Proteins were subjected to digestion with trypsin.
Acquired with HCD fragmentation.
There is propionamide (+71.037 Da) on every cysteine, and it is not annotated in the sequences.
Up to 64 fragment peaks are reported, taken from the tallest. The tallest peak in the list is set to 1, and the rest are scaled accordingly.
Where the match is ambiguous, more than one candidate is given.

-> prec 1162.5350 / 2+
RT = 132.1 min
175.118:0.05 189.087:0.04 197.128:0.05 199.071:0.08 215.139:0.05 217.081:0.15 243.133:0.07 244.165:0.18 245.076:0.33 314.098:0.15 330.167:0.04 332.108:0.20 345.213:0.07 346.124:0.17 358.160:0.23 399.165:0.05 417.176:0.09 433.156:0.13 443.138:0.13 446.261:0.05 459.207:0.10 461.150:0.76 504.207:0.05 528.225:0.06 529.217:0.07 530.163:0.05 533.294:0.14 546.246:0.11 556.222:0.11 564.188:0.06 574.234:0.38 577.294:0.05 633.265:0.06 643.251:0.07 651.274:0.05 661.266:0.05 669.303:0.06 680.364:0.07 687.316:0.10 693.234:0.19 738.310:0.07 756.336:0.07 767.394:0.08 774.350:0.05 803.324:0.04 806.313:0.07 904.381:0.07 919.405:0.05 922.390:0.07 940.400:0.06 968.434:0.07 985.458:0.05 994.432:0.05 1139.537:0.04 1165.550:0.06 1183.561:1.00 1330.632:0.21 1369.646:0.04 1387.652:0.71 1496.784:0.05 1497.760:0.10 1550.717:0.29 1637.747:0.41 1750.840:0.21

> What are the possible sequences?
DTDEILSYGFPTW[Dioxidation]SFSTTPK, 90%

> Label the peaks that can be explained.
- 189.087: a2
- 199.071: b2-H2O
- 215.139: internal EI-CO
- 217.081: b2
- 243.133: internal EI
- 244.165: y2
- 245.076: internal DE
- 314.098: b3-H2O
- 332.108: b3
- 345.213: y3
- 346.124: internal TDE
- 358.160: internal DEI
- 399.165: internal PTW[Dioxidation]-H2O
- 417.176: internal PTW[Dioxidation]
- 433.156: a4
- 443.138: b4-H2O
- 446.261: y4
- 459.207: internal TDEI
- 461.150: b4
- 504.207: internal PTW[Dioxidation]S
- 533.294: y5
- 556.222: b5-H2O
- 574.234: b5
- 651.274: internal PTW[Dioxidation]SF
- 669.303: b6-H2O
- 680.364: y6
- 687.316: b6
- 738.310: internal PTW[Dioxidation]SFS
- 756.336: b7-H2O
- 767.394: y7
- 774.350: b7
- 919.405: b8-H2O
- 968.434: y8-NH3
- 985.458: y8
- 994.432: b9
- 1165.550: y10-H2O
- 1183.561: y10
- 1330.632: y11
- 1369.646: y12-H2O
- 1387.652: y12
- 1550.717: y13
- 1637.747: y14
- 1750.840: y15

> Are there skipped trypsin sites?
None present.

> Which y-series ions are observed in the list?
y2, y3, y4, y5, y6, y7, y8, y10, y11, y12, y13, y14 and y15.